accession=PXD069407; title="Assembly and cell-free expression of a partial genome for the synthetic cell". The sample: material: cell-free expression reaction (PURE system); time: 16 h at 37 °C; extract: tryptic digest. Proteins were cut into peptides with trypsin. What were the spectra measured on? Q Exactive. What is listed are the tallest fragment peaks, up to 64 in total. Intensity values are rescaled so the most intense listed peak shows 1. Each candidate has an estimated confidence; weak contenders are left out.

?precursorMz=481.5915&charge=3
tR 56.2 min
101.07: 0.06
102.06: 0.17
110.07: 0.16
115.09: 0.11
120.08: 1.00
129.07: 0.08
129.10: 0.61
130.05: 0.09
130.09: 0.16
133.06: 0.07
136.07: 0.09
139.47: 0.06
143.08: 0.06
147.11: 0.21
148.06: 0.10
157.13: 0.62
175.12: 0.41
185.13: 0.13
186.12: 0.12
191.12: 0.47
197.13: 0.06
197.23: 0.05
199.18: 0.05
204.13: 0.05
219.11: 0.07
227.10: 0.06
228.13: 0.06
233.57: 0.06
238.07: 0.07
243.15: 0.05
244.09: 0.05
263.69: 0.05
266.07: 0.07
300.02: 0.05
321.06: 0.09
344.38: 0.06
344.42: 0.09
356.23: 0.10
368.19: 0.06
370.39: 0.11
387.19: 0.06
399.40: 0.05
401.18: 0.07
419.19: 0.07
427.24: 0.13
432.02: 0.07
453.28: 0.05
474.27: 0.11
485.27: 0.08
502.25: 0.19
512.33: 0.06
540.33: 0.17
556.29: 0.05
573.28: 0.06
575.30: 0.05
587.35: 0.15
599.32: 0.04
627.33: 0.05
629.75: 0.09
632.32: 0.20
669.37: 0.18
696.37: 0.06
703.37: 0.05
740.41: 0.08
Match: GARAAIEAAGGKIEE - 0.90
Modified residues: none
Chemical formula: C60H103N19O22
Monoisotopic mass: 1441.7525 Da
Matched intensity: 17%
Cleavages seen: 8 of 14
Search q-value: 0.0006
Neutral mass: 1441.753 Da
Residues the ladder does not order: G1-A2, R3-A5, G11-E14
Fragment ions:
101.07: 0.06 a2
102.06: 0.17 immonium E
110.07: 0.16 unassigned
115.09: 0.11 unassigned
120.08: 1.00 unassigned
129.07: 0.08 b2
129.10: 0.61 unassigned
130.05: 0.09 y1-H2O
130.09: 0.16 unassigned
133.06: 0.07 unassigned
136.07: 0.09 unassigned
139.47: 0.06 unassigned
143.08: 0.06 unassigned
147.11: 0.21 unassigned
148.06: 0.10 y1
157.13: 0.62 unassigned
175.12: 0.41 unassigned
185.13: 0.13 unassigned
186.12: 0.12 unassigned
191.12: 0.47 unassigned
197.13: 0.06 unassigned
197.23: 0.05 unassigned
199.18: 0.05 unassigned
204.13: 0.05 unassigned
219.11: 0.07 unassigned
227.10: 0.06 unassigned
228.13: 0.06 unassigned
233.57: 0.06 unassigned
238.07: 0.07 unassigned
243.15: 0.05 unassigned
244.09: 0.05 unassigned
263.69: 0.05 unassigned
266.07: 0.07 unassigned
300.02: 0.05 unassigned
321.06: 0.09 unassigned
344.38: 0.06 unassigned
344.42: 0.09 unassigned
356.23: 0.10 unassigned
368.19: 0.06 unassigned
370.39: 0.11 unassigned
387.19: 0.06 unassigned
399.40: 0.05 unassigned
401.18: 0.07 unassigned
419.19: 0.07 unassigned
427.24: 0.13 b5
432.02: 0.07 unassigned
453.28: 0.05 unassigned
474.27: 0.11 unassigned
485.27: 0.08 unassigned
502.25: 0.19 unassigned
512.33: 0.06 a6
540.33: 0.17 b6
556.29: 0.05 unassigned
573.28: 0.06 unassigned
575.30: 0.05 y5
587.35: 0.15 unassigned
599.32: 0.04 unassigned
627.33: 0.05 unassigned
629.75: 0.09 unassigned
632.32: 0.20 y6
669.37: 0.18 b7
696.37: 0.06 unassigned
703.37: 0.05 y7
740.41: 0.08 b8